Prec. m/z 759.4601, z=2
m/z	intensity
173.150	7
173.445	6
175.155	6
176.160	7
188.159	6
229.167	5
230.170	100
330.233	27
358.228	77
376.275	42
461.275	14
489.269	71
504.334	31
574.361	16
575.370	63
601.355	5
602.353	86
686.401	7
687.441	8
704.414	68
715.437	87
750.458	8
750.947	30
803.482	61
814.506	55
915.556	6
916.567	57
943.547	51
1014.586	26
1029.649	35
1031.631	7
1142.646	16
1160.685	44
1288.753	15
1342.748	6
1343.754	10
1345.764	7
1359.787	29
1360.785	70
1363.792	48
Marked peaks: 230.170 cleaved tag, 330.233 a1+, 358.228 b1+, 376.275 y1+, 461.275 a2+, 489.269 b2+, 504.334 y2+, 574.361 a3+, 575.370 y3+, 602.353 b3+, 686.401 y4-H2O+, 687.441 a4+, 704.414 y4+, 715.437 b4+, 750.458 prec-H2O++, 750.947 prec-NH3++, 803.482 y5+, 814.506 b5+, 915.556 a6+, 916.567 y6+, 943.547 b6+, 1014.586 b7+, 1029.649 y7+, 1142.646 b8+, 1160.685 y8+
Peptide call: [+229.1629]-QMLLVEAQK[+229.1629]
Confidence: 99%
PTMs: a TMT 6/10/11-plex tag on the N-terminus and a TMT 6/10/11-plex tag on K9; Chemical formula: C62[13C]8H122N14[15N]2O18S; Calculated monoisotopic mass: 1516.9053 Da; Error: +0.2 ppm; Bonds covered: 8 of 8; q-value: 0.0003; Observed mass: 1516.906 Da

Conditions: Sample origin: Arabidopsis thaliana. Conditions of this sample: material: seedling. The proteins were cleaved with trypsin. For these measurements the instrument was Q Exactive and fragmentation was done by HCD.